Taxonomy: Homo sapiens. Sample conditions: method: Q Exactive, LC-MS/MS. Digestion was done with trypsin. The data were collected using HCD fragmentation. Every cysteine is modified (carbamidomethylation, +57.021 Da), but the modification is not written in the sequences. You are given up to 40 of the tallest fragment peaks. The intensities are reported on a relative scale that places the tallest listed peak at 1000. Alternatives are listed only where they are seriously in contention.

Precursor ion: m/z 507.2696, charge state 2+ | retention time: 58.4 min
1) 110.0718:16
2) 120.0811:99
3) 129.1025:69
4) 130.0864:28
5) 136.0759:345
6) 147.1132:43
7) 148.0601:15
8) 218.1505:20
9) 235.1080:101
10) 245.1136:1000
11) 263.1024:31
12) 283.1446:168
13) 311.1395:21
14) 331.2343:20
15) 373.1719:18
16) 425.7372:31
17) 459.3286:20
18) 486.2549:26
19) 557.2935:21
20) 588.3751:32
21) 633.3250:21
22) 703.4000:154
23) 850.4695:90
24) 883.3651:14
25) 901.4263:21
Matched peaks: 120.0811 immonium F, 129.1025 y1-H2O, 130.0864 y1-NH3, 136.0759 immonium Y, 147.1132 y1, 218.1505 y2, 235.1080 internal-FD-CO, 263.1024 internal-FD, 283.1446 a2, 311.1395 b2, 331.2343 y3, 373.1719 internal-DEK, 425.7372 y7++, 459.3286 y4, 486.2549 internal-DEKI, 588.3751 y5, 703.4000 y6, 850.4695 y7
Ranked matches:
1. YFDEKIAK (prob. 0.99)
Modifications: none
Elemental formula: C48H72N10O14
Theoretical neutral mass: 1012.5229 Da
Precursor error: +1.7 ppm
Intensity explained: 54%
Cleavages seen: 7 of 7
Neutral mass: 1012.525 Da
Residues the ladder does not order: none